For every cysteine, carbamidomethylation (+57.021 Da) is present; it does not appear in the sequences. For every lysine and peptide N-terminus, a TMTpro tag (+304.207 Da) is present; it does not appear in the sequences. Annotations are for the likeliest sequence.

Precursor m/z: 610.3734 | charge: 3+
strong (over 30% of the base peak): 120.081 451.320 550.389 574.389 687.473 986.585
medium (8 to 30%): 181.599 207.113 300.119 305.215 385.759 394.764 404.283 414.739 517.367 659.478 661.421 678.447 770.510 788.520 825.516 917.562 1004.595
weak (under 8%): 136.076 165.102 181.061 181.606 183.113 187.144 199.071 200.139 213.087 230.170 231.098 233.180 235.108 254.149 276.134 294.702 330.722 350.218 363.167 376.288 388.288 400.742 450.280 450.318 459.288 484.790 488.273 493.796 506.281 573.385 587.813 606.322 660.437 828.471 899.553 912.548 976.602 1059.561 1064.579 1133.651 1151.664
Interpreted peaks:
imm(F) 120.081
internal SF-CO 207.113
internal TE-H2O 213.087
internal TE 231.098
internal SF 235.108
internal FQ 276.134
cleaved tag 305.215
internal SFQ 363.167
a1 376.288
b1 404.283
y1 451.320
b2 517.367
y2 550.389
b3 574.389
a4 659.478
y3-H2O 660.437
y3-NH3 661.421
y3 678.447
b4 687.473
b5-H2O 770.510
b5 788.520
y4 825.516
b6-H2O 899.553
y5 912.548
b6 917.562
a7 976.602
b7-H2O 986.585
b7 1004.595
b8-H2O 1133.651
b8 1151.664
First choice: VLGITESFQVK [very strong]
Modifications: only the fixed ones
Monoisotopic mass: 1828.0955 Da
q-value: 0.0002
Organism: Mus musculus
Neutral mass: 1828.098 Da
Termini: one end was not made by the enzyme
Order not fixed by the main ion series: none

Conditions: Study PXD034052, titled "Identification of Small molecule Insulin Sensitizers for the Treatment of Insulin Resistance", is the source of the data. The sample was taken from Mus musculus. Sample details: multiplex: pooled TMTpro-16plex channels of mixed experimental conditions. Enzyme: trypsin. Instrument used: Orbitrap Eclipse. Fragmentation used: HCD.